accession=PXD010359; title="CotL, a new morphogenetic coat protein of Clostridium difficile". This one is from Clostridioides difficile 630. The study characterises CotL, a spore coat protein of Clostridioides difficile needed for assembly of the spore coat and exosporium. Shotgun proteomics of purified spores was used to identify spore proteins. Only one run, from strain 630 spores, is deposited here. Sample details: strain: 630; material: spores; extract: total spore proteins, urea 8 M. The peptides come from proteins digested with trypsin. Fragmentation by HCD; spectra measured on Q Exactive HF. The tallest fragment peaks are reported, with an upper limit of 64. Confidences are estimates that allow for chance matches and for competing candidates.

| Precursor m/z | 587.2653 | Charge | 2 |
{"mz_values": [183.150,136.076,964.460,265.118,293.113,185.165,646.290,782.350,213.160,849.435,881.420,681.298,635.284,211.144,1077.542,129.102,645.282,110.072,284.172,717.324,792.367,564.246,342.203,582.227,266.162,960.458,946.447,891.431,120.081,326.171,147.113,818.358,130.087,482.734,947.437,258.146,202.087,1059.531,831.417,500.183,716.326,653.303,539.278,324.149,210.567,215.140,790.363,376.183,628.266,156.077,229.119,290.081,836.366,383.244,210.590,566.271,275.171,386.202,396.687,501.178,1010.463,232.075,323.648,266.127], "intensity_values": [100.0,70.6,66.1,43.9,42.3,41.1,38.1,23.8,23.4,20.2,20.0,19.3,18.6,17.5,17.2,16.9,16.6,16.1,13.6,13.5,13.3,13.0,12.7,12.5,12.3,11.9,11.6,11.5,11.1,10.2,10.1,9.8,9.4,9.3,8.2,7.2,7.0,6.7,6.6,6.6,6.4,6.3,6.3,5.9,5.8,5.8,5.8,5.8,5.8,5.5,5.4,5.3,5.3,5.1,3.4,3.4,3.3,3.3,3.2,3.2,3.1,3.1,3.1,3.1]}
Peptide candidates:
#1 YEVFAC(+57.02)EQK - 99%
PTMs: carbamidomethylation on C6
Monoisotopic mass: 1172.5172 Da
Precursor error: -1.0 ppm
Bond coverage: 7 of 8
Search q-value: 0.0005
Source protein: Acyltransferase (CD630_15190, Q18C37)
Protein positions: 23-31
Organism: Clostridioides difficile
Observed mass: 1172.516 Da
Order taken from the database: C6-E7
Matched peaks: F immonium = 120.081, y1-H2O = 129.102, y1-NH3 = 130.087, Y immonium = 136.076, y1 = 147.113, y2-NH3 = 258.146, a2 = 265.118, y2 = 275.171, b2 = 293.113, y3-H2O = 386.202, y4 = 564.246, y5 = 635.284, y6 = 782.350, y7 = 881.420, y8 = 1010.463
Apparently also in the isolation window: LVEIAPGDNDK (2+, m/z 585.80): b2 = 213.160, b3 = 342.203, y3 = 376.183, y6 = 645.282, y7 = 716.326